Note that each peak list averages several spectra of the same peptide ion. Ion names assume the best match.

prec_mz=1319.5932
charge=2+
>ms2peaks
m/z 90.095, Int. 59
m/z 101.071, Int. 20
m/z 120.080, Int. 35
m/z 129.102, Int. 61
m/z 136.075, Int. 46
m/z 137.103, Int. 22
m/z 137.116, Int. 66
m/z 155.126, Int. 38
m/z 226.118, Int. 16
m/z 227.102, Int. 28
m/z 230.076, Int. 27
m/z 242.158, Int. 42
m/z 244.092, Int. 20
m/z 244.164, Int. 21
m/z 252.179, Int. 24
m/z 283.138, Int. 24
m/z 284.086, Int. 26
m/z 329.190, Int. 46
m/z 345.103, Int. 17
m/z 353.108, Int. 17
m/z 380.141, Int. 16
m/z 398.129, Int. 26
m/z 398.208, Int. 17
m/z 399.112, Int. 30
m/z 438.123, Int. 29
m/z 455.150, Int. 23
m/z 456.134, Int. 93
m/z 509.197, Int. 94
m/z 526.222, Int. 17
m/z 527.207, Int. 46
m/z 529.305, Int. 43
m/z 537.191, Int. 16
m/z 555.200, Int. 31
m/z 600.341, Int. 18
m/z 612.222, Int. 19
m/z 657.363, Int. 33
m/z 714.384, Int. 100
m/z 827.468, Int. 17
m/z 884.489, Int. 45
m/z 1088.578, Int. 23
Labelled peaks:
398.13,b4-NH3
455.15,b5-NH3
101.07,a1
120.08,Imm-F
136.08,Imm-Y
Proposed peptide: QNGDGVGGSITYDYEGF(deam)GIGGAISSSK(deam), 0.60

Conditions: Species sampled: Escherichia coli. Fragmentation was done with HCD.